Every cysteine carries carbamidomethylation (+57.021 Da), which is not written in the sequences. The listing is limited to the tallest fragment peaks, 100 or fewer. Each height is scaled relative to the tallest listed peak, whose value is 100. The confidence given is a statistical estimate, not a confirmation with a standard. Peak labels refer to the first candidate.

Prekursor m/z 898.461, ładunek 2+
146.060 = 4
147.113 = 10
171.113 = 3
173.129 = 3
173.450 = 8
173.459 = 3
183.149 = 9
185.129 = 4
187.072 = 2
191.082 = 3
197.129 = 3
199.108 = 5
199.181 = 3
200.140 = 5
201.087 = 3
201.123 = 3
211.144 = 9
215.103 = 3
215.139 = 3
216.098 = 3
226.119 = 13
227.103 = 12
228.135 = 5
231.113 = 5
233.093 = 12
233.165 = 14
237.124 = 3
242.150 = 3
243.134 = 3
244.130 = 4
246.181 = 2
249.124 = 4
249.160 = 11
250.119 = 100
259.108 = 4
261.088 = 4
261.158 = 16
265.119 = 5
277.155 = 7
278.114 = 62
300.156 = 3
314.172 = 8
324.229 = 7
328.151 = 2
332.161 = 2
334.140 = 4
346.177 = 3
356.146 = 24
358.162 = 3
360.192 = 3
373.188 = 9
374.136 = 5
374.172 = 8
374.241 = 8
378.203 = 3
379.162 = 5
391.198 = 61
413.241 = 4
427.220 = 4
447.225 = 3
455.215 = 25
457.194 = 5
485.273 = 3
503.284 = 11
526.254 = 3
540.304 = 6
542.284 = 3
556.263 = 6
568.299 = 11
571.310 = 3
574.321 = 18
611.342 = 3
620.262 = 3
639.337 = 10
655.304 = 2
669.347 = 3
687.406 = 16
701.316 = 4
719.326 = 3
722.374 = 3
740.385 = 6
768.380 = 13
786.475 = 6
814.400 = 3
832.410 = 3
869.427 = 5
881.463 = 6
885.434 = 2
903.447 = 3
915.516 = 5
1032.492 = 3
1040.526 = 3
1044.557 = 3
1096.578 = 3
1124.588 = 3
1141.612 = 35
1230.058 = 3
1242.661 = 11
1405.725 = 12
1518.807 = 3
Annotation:
* 147.113 = y1
* 171.113 = TP-CO internal
* 185.129 = LA internal
* 199.108 = TP internal
* 200.140 = LN-CO internal
* 201.087 = AE internal
* 215.139 = EL-CO internal
* 227.103 = PE internal
* 228.135 = LN internal
* 237.124 = YT-CO internal
* 243.134 = EL internal
* 244.130 = y2-NH3
* 249.160 = YI-CO internal
* 250.119 = a2
* 261.088 = b2-NH3
* 261.158 = y2
* 265.119 = YT internal
* 277.155 = YI internal
* 278.114 = b2
* 314.172 = LAE internal
* 328.151 = TPE internal
* 356.146 = PEE internal
* 358.162 = EEV internal
* 360.192 = IYT-H2O internal
* 373.188 = b3-H2O
* 374.172 = b3-NH3
* 374.241 = y3
* 378.203 = IYT internal
* 391.198 = b3
* 413.241 = EVLA internal
* 455.215 = PEEV internal
* 457.194 = TPEE internal
* 485.273 = y4-H2O
* 503.284 = y4
* 568.299 = PEEVL internal
* 571.310 = y10²⁺
* 574.321 = y5
* 639.337 = PEEVLA internal
* 655.304 = b5
* 687.406 = y6
* 786.475 = y7
* 915.516 = y8
* 1044.557 = y9
* 1124.588 = y10-NH3
* 1141.612 = y10
* 1242.661 = y11
* 1405.725 = y12
* 1518.807 = y13
Leading candidate: NYIYTPEEVLAELNK (99%)
Modifications: none; Formula: C82H126N18O27; Bond coverage: 13 of 14; Protein match: Pyruvate formate-lyase-activating enzyme (pflA, D5RDZ8); Location: 47-61; Taxon: Fusobacterium nucleatum

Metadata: The analysed material came from Fusobacterium nucleatum subsp. nucleatum ATCC 23726. Sample details: strain: ATCC 23726; material: cells; genome: NZ_CP028109.1. Peptides were produced with trypsin as the protease. How were the spectra acquired? On Orbitrap Fusion, using HCD.